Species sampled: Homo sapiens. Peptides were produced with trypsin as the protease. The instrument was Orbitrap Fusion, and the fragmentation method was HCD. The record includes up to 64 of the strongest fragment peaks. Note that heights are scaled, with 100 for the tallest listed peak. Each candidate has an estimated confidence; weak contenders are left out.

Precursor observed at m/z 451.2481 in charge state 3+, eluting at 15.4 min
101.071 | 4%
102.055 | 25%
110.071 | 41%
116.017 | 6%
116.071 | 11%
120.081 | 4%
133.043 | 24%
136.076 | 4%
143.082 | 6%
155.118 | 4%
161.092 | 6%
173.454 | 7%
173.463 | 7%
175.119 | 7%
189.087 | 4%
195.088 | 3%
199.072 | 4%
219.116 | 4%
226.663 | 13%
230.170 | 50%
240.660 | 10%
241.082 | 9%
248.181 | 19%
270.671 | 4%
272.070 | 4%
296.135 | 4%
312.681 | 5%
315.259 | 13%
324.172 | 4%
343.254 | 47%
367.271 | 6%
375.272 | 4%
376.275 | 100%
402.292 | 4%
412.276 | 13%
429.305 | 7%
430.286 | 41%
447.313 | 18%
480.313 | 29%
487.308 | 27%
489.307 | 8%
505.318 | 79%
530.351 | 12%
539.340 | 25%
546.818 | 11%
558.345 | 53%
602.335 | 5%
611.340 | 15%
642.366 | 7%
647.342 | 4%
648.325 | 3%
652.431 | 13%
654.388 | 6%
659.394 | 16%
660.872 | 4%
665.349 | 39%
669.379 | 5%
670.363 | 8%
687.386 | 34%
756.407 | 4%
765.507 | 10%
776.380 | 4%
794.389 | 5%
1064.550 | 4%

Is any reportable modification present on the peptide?
Yes - a TMT 6/10/11-plex tag on the N-terminus, carbamidomethylation on C5 and a TMT 6/10/11-plex tag on K7.

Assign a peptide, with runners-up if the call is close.
[TMT6plex]-LSQEC[Carbamidomethyl]EK[TMT6plex]
Estimated confidence: 0.99

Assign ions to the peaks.
- 101.071: imm Q
- 102.055: imm E
- 133.043: imm C(cam)
- 230.170: whole tag
- 315.259: a(1)
- 324.172: y(3)-H2O^2+
- 343.254: b(1)
- 376.275: y(1)
- 402.292: a(2)
- 412.276: b(2)-H2O
- 430.286: b(2)
- 487.308: y(2)-H2O
- 505.318: y(2)
- 530.351: a(3)
- 558.345: b(3)
- 647.342: y(3)-H2O
- 648.325: y(3)-NH3
- 659.394: a(4)
- 665.349: y(3)
- 669.379: b(4)-H2O
- 670.363: b(4)-NH3
- 687.386: b(4)
- 776.380: y(4)-H2O
- 794.389: y(4)

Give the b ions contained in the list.
b1, b2, b3 and b4.